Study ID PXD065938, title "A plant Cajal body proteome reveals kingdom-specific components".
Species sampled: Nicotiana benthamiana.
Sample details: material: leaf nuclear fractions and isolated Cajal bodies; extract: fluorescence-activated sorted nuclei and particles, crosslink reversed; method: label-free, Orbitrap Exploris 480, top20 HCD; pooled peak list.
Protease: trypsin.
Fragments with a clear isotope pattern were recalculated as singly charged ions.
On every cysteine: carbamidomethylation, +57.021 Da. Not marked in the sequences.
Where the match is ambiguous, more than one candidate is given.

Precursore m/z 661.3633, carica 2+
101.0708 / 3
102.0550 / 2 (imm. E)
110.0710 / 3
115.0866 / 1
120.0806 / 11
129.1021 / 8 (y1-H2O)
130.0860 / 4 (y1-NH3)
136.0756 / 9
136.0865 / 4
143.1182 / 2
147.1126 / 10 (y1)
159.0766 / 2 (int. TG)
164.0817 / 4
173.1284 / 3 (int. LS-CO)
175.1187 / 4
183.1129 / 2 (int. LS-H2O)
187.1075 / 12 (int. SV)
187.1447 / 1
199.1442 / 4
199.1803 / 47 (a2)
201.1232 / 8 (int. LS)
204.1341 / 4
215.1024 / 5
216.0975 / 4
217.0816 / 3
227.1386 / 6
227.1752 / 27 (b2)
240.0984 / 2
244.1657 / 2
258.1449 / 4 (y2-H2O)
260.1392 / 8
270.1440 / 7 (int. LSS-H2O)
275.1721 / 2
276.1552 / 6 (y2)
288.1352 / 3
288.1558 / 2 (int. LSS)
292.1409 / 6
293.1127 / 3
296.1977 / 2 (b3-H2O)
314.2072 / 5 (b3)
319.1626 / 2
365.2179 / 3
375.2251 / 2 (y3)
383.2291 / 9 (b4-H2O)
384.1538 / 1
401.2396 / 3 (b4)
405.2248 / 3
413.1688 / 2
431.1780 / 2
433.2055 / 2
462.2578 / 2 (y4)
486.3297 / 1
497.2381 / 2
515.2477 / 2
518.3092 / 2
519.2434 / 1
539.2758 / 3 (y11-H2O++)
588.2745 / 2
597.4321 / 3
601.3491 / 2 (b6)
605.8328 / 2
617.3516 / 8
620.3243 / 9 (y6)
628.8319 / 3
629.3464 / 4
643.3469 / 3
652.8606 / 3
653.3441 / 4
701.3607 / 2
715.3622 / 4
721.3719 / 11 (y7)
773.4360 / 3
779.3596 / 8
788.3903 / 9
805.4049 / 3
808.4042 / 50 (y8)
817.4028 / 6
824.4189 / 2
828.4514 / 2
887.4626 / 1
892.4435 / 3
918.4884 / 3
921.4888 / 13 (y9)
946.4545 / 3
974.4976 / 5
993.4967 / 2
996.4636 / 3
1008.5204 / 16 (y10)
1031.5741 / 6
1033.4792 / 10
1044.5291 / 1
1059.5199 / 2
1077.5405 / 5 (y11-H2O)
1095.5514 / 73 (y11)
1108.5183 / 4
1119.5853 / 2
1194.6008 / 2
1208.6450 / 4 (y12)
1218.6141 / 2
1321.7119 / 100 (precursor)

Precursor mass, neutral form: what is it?
Result 1320.712 Da; calc: (m/z − 1.00728) × 2.

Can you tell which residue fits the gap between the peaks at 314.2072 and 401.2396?
Here the gap is 87.0324, a match for serine (S) with its residue mass of 87.0320.

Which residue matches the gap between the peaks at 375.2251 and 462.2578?
Between the peaks lies a gap of 87.0327, matching serine (S), for which the residue mass is 87.0320.

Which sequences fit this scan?
LLSSISTGTSVEK
Est. probability: 0.99

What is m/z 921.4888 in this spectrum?
The peak at m/z 921.4888 is y9: the last 9 residues (ISTGTSVEK), charge 1+.

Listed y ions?
y1, y2, y3, y4, y6, y7, y8, y9, y10, y11 and y12.

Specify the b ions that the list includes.
b2, b3, b4 and b6.

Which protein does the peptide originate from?
Probable plastid-lipid-associated protein 12, chloroplastic (LOC104218198, A0A1U7VX13, Nicotiana sylvestris), residues 247 to 259 (other genes whose proteins hold it: 2).